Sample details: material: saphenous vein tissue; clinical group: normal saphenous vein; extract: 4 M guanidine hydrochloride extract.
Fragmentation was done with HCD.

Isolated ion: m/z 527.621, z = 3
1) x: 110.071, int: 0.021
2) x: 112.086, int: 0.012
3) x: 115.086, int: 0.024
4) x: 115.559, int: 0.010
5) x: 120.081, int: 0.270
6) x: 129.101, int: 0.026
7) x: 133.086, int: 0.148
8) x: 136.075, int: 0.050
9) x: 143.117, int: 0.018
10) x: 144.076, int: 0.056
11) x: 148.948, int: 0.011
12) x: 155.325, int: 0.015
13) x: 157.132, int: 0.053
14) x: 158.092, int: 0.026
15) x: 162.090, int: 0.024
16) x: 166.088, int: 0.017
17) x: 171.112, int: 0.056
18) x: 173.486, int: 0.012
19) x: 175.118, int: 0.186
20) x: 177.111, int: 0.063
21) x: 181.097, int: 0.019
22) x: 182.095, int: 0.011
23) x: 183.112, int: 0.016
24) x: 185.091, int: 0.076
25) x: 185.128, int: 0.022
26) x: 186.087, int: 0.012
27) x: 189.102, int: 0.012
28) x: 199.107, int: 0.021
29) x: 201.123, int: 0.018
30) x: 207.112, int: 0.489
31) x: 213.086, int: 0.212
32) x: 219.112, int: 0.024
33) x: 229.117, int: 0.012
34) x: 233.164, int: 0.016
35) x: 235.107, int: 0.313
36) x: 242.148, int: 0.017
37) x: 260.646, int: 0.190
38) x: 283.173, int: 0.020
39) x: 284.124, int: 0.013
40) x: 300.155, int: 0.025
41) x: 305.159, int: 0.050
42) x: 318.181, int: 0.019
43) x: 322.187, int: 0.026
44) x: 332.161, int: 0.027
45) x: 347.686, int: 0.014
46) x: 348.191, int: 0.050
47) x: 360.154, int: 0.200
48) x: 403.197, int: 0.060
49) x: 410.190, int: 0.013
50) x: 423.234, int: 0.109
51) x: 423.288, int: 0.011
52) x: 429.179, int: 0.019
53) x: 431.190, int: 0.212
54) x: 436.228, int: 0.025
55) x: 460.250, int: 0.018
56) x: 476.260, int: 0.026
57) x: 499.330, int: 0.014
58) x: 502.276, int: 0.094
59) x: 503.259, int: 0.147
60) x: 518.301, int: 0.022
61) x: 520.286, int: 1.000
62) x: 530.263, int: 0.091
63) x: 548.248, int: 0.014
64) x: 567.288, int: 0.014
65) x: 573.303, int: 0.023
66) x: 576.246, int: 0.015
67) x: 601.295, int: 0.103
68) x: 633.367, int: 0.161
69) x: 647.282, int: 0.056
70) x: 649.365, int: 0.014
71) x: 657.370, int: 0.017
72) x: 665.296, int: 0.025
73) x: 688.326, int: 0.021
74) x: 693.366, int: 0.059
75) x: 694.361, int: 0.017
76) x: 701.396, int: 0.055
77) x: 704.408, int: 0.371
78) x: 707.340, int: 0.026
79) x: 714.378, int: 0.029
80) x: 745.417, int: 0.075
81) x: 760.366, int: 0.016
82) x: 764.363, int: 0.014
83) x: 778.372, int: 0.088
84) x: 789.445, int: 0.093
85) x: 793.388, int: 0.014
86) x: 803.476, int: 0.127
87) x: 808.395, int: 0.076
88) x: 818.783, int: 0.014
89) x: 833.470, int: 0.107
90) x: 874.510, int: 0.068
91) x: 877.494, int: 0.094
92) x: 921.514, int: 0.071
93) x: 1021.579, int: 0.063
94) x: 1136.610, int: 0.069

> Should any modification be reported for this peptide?
No, none.

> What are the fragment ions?
112.086 -> immonium R-NH3 | 120.081 -> immonium F | 143.117 -> internal AV-CO | 157.132 -> internal AI-CO | 158.092 -> y1-NH3 | 171.112 -> internal AV | 175.118 -> y1 | 181.097 -> internal PT-H2O | 185.091 -> internal PD-CO | 185.128 -> internal AI | 199.107 -> internal PT | 207.112 -> a2 | 213.086 -> internal PD | 219.112 -> internal FA | 235.107 -> b2 | 242.148 -> internal AVA | 260.646 -> y4^2+ | 305.159 -> y2-NH3 | 318.181 -> internal FAV | 322.187 -> y2 | 348.191 -> b3 | 360.154 -> internal PDF | 423.234 -> y3 | 431.190 -> internal PDFA | 502.276 -> y4-H2O | 503.259 -> y4-NH3 | 520.286 -> y4 | 530.263 -> internal PDFAV | 601.295 -> internal PDFAVA | 633.367 -> y5 | 704.408 -> y6 | 707.340 -> b6 | 760.366 -> b7-H2O | 778.372 -> b7 | 803.476 -> y7 | 874.510 -> y8 | 1021.579 -> y9 | 1136.610 -> y10

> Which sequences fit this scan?
SFIPDFAVAIPTFR
Est. probability: 99%
Also possible: none close

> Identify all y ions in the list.
y1, y2, y3, y4, y5, y6, y7, y8, y9 and y10.